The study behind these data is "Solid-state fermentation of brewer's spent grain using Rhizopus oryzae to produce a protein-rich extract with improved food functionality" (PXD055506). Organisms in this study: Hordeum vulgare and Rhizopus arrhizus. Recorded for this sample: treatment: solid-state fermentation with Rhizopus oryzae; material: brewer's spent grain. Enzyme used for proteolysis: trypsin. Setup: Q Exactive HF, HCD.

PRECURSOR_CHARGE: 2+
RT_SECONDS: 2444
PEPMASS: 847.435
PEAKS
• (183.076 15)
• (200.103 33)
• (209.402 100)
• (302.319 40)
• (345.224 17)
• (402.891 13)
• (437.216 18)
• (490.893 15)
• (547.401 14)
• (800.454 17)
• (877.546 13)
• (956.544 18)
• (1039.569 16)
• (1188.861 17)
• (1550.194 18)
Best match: AQYDIM[+15.9949]GVENIVVAR
Match confidence: 0.90
Modifications: oxidation on M6; Formula: C73H120N20O24S; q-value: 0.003; Observed mass: 1692.855 Da; Stretches of unproven order: A1-Q2, Y3-M6, G7-V8, E9-V12, V13-R15
Fragment assignments: 200.103: b2, 956.544: y9, 800.454: y7, 345.224: y3, 183.076: b2-NH3